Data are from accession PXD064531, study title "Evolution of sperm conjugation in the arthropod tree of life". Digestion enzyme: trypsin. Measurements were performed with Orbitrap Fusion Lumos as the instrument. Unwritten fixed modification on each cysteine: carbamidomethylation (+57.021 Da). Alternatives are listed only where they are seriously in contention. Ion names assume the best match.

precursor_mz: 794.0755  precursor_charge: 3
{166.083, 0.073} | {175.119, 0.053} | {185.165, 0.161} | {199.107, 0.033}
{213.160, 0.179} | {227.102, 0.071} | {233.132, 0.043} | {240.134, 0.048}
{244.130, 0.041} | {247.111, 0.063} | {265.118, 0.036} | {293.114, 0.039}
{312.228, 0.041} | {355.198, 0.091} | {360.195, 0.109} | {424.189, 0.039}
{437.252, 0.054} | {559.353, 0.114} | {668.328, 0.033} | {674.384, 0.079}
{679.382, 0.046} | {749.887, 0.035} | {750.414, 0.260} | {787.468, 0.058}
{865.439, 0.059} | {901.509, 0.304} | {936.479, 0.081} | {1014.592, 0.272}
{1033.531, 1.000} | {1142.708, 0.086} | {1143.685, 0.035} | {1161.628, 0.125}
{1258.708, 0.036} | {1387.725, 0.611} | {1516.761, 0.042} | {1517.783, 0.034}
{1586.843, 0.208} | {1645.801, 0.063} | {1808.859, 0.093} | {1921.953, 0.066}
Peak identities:
y1 +R: 175.119
y14: 1645.801
y15 +Y: 1808.859
y16 +L: 1921.953
b2 +VL: 213.160
b3 +V: 312.228
a2: 185.165
Candidates, best first:
1. VLVM[+15.9949]LYDEPEKPADALEYIR	very likely, 90%
Mods: oxidation on M4
Molecular formula: C108H170N24O34S
Bond coverage: 6 of 19
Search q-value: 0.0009
Protein match: c-Myc-binding protein (g.16674, A0A1B6GYV9)
Protein positions: 30-49
Observed mass: 2379.205 Da
Residues the ladder does not order: V1-L2, D7-I19